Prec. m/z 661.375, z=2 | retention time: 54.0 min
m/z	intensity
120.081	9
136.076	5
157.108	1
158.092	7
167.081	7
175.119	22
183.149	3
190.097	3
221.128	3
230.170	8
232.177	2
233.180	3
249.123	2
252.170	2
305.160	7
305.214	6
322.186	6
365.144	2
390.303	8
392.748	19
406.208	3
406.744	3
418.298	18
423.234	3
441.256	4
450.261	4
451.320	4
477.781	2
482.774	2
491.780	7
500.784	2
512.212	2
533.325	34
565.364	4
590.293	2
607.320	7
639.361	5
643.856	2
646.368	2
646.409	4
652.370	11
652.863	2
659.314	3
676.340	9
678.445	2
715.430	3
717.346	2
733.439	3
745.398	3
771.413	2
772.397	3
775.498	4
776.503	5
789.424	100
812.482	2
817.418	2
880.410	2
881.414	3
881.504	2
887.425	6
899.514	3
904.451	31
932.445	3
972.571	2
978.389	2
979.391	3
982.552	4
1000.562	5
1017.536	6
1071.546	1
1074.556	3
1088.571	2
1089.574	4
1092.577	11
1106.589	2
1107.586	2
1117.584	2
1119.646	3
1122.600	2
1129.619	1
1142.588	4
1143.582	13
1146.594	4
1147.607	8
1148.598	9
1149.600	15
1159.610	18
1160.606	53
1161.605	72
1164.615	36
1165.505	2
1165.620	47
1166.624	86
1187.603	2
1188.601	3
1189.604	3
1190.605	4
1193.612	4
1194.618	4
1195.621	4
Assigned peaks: {"y1": 175.119, "y2": 322.186, "y3": 423.234, "y5": 607.320, "y6": 676.340, "y7": 789.424, "y8": 904.451, "b1": 418.298, "b2": 533.325, "b3": 646.409, "b4": 715.430, "b5": 812.482, "b6": 899.514, "b7": 1000.562, "y1-H2O": 157.108, "y1-NH3": 158.092, "y2-NH3": 305.160, "y3-NH3": 406.208, "y5-NH3": 590.293, "y6-NH3": 659.314, "y7-H2O": 771.413, "y7-NH3": 772.397, "y8-NH3": 887.425, "b6-H2O": 881.504, "b7-H2O": 982.552, "b8-H2O": 1129.619, "a1": 390.303, "a7": 972.571, "p-H2O 2+": 652.370, "p-NH3 2+": 652.863, "imm F": 120.081, "whole tag": 305.214}
Ranked matches:
* [TMTpro]-IDIS[Dehydrated]PSTFR | 90%
Elemental formula: C54[13C]7H97N13[15N]2O17
Calculated mass: 1320.7362 Da
Explained intensity: 37%
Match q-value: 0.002
Source protein: Thyroid hormone receptor-associated protein 3 (THRAP3, Q9Y2W1)
Protein positions: 679-687
Neutral mass: 1320.735 Da
Stretches of unproven order: none

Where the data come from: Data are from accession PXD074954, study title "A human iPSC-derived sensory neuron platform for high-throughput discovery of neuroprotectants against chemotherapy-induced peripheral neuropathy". Derived from Homo sapiens. Conditions of this sample: run type: fraction series; extract: Fe-NTA phosphopeptide enrichment; fraction: 23. Enzyme: trypsin. For these measurements the instrument was Orbitrap Ascend and fragmentation was done by HCD.